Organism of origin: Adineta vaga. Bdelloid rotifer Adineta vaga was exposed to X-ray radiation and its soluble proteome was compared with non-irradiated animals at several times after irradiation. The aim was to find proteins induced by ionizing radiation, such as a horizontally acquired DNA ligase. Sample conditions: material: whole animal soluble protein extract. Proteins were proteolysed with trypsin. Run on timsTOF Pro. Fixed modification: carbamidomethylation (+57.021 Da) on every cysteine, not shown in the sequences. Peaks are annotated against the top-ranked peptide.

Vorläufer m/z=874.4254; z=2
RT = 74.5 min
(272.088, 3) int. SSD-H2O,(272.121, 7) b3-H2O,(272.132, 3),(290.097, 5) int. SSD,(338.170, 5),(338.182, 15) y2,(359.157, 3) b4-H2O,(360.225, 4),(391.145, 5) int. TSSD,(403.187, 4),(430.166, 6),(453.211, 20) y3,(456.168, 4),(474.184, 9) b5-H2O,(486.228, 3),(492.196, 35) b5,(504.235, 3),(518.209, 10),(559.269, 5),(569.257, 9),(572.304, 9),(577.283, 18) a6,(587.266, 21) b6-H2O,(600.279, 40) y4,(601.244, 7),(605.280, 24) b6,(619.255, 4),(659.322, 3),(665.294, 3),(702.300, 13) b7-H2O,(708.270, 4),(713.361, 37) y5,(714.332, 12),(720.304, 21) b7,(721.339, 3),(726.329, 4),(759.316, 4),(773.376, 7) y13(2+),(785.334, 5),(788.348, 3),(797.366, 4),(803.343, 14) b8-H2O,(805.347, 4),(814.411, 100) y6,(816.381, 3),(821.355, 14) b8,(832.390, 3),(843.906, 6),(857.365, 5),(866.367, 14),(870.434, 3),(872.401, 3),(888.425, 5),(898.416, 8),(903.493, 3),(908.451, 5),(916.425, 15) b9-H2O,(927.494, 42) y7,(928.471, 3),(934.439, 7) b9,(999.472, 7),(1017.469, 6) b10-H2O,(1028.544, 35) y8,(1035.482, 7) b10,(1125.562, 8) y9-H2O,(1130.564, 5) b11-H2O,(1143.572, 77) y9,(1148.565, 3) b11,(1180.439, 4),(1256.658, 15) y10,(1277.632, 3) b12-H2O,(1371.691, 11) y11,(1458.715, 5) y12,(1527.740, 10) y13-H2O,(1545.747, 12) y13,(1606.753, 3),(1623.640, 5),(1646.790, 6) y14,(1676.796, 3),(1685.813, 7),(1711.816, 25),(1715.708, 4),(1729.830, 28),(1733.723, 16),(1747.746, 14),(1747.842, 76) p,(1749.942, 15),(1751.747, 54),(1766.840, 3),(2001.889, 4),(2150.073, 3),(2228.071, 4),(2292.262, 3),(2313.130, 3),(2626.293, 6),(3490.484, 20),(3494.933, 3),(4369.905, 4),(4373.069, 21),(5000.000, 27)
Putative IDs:
1) TTSSDIDTITLFDYR	secure
PTMs: none
Molecular formula: C76H118N18O29
Intensity explained: 62%
Backbone bonds with an ion: 13 of 14
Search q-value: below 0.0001
Measured neutral mass: 1746.836 Da